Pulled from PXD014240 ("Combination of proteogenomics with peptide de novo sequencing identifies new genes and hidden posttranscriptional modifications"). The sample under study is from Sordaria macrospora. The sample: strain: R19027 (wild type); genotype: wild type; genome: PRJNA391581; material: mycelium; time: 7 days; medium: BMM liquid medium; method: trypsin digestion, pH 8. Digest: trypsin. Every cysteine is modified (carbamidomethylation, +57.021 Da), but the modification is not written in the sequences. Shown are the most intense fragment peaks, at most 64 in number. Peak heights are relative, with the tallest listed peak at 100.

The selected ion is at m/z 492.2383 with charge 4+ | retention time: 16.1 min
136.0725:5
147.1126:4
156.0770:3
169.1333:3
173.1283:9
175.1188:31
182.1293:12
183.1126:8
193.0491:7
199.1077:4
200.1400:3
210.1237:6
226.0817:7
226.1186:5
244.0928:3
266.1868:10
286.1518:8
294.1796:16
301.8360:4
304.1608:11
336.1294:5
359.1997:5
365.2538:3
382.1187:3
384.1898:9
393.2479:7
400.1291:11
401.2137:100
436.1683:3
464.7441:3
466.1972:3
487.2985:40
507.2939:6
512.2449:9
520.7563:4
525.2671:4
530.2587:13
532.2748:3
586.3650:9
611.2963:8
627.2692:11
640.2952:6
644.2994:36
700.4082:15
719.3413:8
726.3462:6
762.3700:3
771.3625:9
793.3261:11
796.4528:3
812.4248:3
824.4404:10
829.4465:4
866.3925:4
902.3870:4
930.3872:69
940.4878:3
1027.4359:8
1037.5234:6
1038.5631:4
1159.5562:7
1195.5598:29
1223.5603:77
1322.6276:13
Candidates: {"M(ox)DHPPAQHPPVVNEPER": "secure, 99%"}
Modifications: oxidation on M1 | Formula: C84H128N26O27S | Calculated monoisotopic mass: 1964.9163 Da | Error: +4.0 ppm | Species: Sordaria macrospora | Precursor neutral mass: 1964.924 Da | Order not fixed by the main ion series: M1-H3, P4-Q7, P10-V11
Ions assigned: y1 = 175.1188 | int. NE-H2O = 226.0817 | int. NE = 244.0928 | y2-H2O = 286.1518 | int. PPV = 294.1796 | y2 = 304.1608 | b3-CH4SO = 336.1294 | b3-H2O = 382.1187 | y3-NH3 = 384.1898 | int. PPVV = 393.2479 | b3 = 400.1291 | y3 = 401.2137 | int. PPVVN = 507.2939 | y4-H2O = 512.2449 | y4 = 530.2587 | y5-NH3 = 627.2692 | y5 = 644.2994 | y6-NH3 = 726.3462 | b7 = 793.3261 | b8-CH4SO = 866.3925 | a8 = 902.3870 | b8 = 930.3872 | b9 = 1027.4359 | b11-CH4SO = 1159.5562 | a11 = 1195.5598 | b11 = 1223.5603 | b12 = 1322.6276